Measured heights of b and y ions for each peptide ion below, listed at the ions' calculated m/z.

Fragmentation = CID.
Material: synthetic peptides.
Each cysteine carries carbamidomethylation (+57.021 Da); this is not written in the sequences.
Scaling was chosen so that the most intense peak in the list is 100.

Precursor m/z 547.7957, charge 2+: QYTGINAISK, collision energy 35
234.145	14	y2
266.658	1	y5++
292.129	13	b2
323.200	1	y6++
347.229	13	y3
393.177	4	b3
402.235	38	y8++
418.266	19	y4
450.198	2	b4
532.309	100	y5
563.282	1	b5
645.393	9	y6
677.325	1	b6
702.414	31	y7
748.362	2	b7
803.462	31	y8
861.446	4	b8
948.479	3	b9
966.525	3	y9

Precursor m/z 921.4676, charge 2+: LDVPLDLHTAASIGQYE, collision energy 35
311.124	32	y2
328.187	3	b3
425.239	2	b4
439.182	5	y3
452.250	1	b8++
496.204	25	y4
538.293	4	b10++
538.324	4	b5
595.296	1	y11++
609.288	20	y5
617.327	1	b12++
652.810	7	y12++
653.350	9	b6
673.869	3	b13++
696.320	33	y6
702.380	2	b14++
709.352	2	y13++
757.878	100	y14++
766.409	41	b15++
766.435	41	b7
767.357	22	y7
807.412	25	y15++
847.941	69	b16++
903.493	39	b8
939.442	5	y9
1004.541	8	b9
1075.578	30	b10
1076.501	28	y10
1146.615	77	b11
1189.585	25	y11
1233.647	29	b12
1304.612	16	y12
1346.731	93	b13
1403.753	13	b14
1417.696	3	y13
1514.749	17	y14
1531.812	24	b15
1613.817	1	y15
1694.875	1	b16

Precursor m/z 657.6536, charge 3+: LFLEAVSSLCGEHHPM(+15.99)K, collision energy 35
261.160	9	b2
294.148	1	y2
333.163	1	y5++
374.244	2	b3
391.201	1	y3
426.195	1	y7++
503.286	2	b4
506.210	1	y8++
528.260	1	y4
562.752	4	y9++
574.324	2	b5
606.268	5	y10++
649.784	10	y11++
673.392	1	b6
699.319	11	y12++
734.837	17	y13++
760.424	1	b7
790.880	2	b14++
794.361	1	y6
799.359	29	y14++
839.406	1	b15++
847.456	2	b8
851.383	1	y7
855.901	100	y15++
912.924	1	b16++
960.540	1	b9
1011.414	1	y8
1120.571	1	b10
1124.498	1	y9
1177.592	1	b11
1211.530	1	y10
1298.562	1	y11
1306.635	1	b12
1443.694	1	b13

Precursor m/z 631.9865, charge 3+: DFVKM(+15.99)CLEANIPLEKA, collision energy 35
218.150	4	y2
263.103	6	b2
279.168	2	y5++
319.154	1	b5++
335.710	1	y6++
347.193	2	y3
362.171	3	b3
392.732	1	y7++
399.170	1	b6++
428.250	3	y8++
455.712	7	b7++
460.277	2	y4
490.266	1	b4
492.772	2	y9++
520.233	18	b8++
549.314	4	y10++
555.752	13	b9++
557.329	72	y5
612.773	30	b10++
637.301	1	b5
669.315	100	b11++
670.413	18	y6
702.847	2	y12++
717.841	1	b12++
766.894	9	y13++
774.383	4	b13++
784.456	14	y7
797.332	5	b6
816.428	20	y14++
838.905	46	b14++
855.493	12	y8
889.963	1	y15++
902.952	5	b15++
910.416	4	b7
984.536	7	y9
1039.459	3	b8
1097.620	1	y10
1110.496	1	b9
1224.539	1	b10
1257.651	1	y11
1337.623	3	b11
1532.781	1	y13
1676.802	1	b14

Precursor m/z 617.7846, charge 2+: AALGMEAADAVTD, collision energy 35
235.092	10	y2
256.166	16	b3
313.187	15	b4
334.161	5	y3
405.198	8	y4
444.228	42	b5
520.225	27	y5
573.270	100	b6
591.262	57	y6
644.307	73	b7
662.299	31	y7
715.344	44	b8
791.342	38	y8
830.371	33	b9
901.408	10	b10
922.382	13	y9
979.404	40	y10
1000.477	15	b11
1092.488	9	y11
1101.525	2	b12
1163.525	1	y12

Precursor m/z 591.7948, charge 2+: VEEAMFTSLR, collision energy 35
175.119	5	y1
229.118	40	b2
288.203	10	y2
312.179	4	y5++
358.161	20	b3
375.235	33	y3
377.699	2	y6++
413.218	5	y7++
429.198	27	b4
476.283	57	y4
477.739	21	y8++
542.261	11	y9++
560.238	51	b5
623.351	100	y5
707.307	24	b6
754.392	52	y6
808.355	18	b7
825.429	40	y7
895.387	6	b8
954.471	83	y8
1008.471	6	b9
1083.514	2	y9

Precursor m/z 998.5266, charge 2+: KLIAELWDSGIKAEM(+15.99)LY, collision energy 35
295.165	1	y2
355.270	8	b3
426.307	7	b4
442.201	8	y3
485.274	2	b8++
514.260	1	y9++
555.350	20	b5
557.301	2	b10++
571.243	4	y4
642.280	5	y5
664.813	1	y11++
668.434	36	b6
713.409	4	b13++
721.355	2	y12++
770.375	39	y6
777.930	12	b14++
785.877	3	y13++
821.395	5	y14++
851.448	16	b15++
854.513	42	b7
883.459	8	y7
907.990	100	b16++
934.479	5	y16++
940.481	17	y8
969.540	71	b8
1027.513	54	y9
1056.572	16	b9
1113.594	8	b10
1142.540	31	y10
1226.678	61	b11
1328.619	40	y11
1354.773	18	b12
1425.810	10	b13
1441.703	20	y12
1554.853	17	b14
1570.746	8	y13
1641.783	11	y14
1701.888	1	b15
1754.867	3	y15
1814.972	1	b16
1867.951	1	y16